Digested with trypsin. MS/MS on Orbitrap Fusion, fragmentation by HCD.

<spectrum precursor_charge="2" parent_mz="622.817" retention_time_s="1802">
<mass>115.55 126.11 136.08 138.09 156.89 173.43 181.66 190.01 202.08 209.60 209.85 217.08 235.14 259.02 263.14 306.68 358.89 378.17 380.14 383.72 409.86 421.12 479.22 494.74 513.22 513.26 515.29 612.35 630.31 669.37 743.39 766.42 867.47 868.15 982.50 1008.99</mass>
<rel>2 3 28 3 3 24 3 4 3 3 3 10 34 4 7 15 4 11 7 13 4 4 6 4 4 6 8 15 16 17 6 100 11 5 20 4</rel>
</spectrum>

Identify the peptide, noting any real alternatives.
VYDTPGPPGSVR
How sure: 0.99

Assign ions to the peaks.
m/z 136.08: immonium Y
m/z 217.08: internal DT
m/z 235.14: a2+
m/z 263.14: b2+
m/z 306.68: y6++
m/z 378.17: b3+
m/z 380.14: internal YDT
m/z 383.72: y8++
m/z 479.22: b4+
m/z 515.29: y5+
m/z 612.35: y6+
m/z 669.37: y7+
m/z 766.42: y8+
m/z 867.47: y9+
m/z 982.50: y10+

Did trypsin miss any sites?
Missed sites: 0.

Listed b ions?
b2, b3 and b4.

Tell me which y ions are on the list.
y5, y6, y7, y8, y9 and y10.